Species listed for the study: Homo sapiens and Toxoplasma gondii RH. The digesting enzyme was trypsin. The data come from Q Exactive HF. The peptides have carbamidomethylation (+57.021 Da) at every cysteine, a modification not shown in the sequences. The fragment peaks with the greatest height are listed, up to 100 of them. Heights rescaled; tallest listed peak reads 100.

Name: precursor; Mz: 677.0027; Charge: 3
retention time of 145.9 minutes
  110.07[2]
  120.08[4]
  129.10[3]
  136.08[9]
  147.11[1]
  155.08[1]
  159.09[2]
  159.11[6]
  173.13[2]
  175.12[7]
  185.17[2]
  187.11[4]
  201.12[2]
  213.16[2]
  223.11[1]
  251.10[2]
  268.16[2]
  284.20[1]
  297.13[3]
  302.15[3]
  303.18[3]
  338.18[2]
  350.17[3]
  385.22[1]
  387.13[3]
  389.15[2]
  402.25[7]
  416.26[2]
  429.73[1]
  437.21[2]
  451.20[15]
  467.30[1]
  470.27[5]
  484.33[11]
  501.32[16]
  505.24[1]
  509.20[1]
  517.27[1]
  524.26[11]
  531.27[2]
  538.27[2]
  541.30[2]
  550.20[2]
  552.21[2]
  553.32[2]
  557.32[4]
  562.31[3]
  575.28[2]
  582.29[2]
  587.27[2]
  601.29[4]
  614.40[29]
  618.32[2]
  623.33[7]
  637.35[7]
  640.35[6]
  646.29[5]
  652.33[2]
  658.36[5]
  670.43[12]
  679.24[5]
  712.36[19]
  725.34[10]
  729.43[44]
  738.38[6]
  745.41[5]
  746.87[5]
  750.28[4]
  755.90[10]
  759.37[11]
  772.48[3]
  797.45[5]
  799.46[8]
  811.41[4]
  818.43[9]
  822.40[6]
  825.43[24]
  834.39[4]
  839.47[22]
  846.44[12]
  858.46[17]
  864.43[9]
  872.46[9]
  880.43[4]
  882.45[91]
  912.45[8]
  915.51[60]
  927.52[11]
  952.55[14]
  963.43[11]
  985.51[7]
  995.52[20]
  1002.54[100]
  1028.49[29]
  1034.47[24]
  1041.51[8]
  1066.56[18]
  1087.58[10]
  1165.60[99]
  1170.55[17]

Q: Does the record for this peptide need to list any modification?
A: No reportable modification.

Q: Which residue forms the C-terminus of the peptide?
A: Arginine, R.

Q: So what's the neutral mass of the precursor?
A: 2027.986 Da, the result of (m/z minus 1.00728) times 3.

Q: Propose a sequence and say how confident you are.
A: VGKPECYEAIGSTLWYR (confidence 0.99)

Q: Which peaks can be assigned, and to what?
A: {"882.45": "y_7", "1034.47": "b_9", "825.43": "y_6", "995.52": "y_8", "1066.56": "y_9", "963.43": "b_8", "524.26": "y_3", "136.08": "imm Y", "864.43": "y_7-H2O", "175.12": "y_1", "637.35": "y_4", "738.38": "y_5", "646.29": "b_12++", "679.24": "int. PECYE", "750.28": "int. PECYEA", "834.39": "b_7", "129.10": "a_2", "387.13": "int. PEC", "159.09": "imm W", "550.20": "int. PECY", "268.16": "b_3-NH3", "338.18": "y_2"}